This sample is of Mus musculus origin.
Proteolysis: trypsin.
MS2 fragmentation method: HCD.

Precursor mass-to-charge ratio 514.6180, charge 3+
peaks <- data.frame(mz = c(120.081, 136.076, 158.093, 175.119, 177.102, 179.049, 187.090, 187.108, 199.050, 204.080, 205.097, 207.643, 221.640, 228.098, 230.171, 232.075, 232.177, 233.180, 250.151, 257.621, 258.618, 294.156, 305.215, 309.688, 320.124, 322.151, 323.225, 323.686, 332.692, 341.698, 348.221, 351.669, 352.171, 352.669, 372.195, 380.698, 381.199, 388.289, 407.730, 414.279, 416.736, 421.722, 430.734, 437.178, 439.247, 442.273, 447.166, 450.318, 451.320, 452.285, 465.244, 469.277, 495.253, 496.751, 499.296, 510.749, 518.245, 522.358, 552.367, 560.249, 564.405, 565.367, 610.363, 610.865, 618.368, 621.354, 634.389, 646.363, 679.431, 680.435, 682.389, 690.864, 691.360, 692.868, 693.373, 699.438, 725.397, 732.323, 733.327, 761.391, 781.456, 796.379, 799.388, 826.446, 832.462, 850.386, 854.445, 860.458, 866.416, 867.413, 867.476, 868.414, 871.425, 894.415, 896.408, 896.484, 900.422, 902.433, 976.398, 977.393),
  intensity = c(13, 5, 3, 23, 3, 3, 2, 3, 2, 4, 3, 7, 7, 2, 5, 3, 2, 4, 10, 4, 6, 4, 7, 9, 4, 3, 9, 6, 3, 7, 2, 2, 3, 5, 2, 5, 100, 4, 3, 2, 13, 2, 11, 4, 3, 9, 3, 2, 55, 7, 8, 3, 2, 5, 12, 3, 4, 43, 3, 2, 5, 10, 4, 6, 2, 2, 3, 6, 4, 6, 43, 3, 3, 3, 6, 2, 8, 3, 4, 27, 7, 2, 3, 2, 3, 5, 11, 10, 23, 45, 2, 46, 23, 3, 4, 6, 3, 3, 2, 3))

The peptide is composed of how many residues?
Number of residues: 8.

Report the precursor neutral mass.
1540.832 Da, found by subtracting 1.00728 from the m/z and multiplying the difference by 3.

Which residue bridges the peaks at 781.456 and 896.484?
Delta = 115.028; match: aspartate (D) (residue mass 115.027).

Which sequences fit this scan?
1) [TMTpro]-HGFDVC[Carbamidomethyl]AK[TMTpro] [0.99]

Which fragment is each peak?
451.320 → y1
522.358 → y2
682.389 → y3
341.698 → y3^2
781.456 → y4
896.484 → y5
442.273 → b1
221.640 → b1^2
499.296 → b2
250.151 → b2^2
646.363 → b3
323.686 → b3^2
761.391 → b4
381.199 → b4^2
860.458 → b5
430.734 → b5^2
510.749 → b6^2
372.195 → b4-18^2
414.279 → a1
618.368 → a3
832.462 → a5
177.102 → internal-GF-28
204.080 → internal-C[Carbamidomethyl]A-28
205.097 → internal-GF
232.075 → internal-C[Carbamidomethyl]A
320.124 → internal-GFD
120.081 → immonium F
305.215 → cleaved tag

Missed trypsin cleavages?
Missed cleavages: none.